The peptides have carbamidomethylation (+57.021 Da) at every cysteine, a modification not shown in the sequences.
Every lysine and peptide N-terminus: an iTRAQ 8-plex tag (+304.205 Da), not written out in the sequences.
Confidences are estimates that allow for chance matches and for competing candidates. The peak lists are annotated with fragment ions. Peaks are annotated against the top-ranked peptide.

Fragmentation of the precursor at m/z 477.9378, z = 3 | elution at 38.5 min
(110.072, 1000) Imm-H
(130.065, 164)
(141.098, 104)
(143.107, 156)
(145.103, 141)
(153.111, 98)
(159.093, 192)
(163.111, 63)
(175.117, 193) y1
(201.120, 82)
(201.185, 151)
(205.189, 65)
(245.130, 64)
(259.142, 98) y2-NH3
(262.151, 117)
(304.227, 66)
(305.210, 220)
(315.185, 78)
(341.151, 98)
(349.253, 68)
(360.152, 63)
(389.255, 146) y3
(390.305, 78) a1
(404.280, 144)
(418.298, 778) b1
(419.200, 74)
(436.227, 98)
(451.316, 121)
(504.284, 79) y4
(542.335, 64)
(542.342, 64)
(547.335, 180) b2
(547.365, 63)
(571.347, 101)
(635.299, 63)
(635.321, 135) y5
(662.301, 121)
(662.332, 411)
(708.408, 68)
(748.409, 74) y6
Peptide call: LEHIMDLTR, probability 99%
Formula: C55[13C]7H106N17[15N]O18S
Precursor mass error: +4.0 ppm
Bond coverage: 7 of 8
Organism: Felis catus
Measured neutral mass: 1430.792 Da
Order not shown by the fragments: L7-T8

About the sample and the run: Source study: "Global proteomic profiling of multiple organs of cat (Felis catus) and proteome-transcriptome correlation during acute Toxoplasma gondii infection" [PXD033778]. organism=Felis catus. Proteins were subjected to digestion with trypsin. MS/MS acquired on TripleTOF 5600.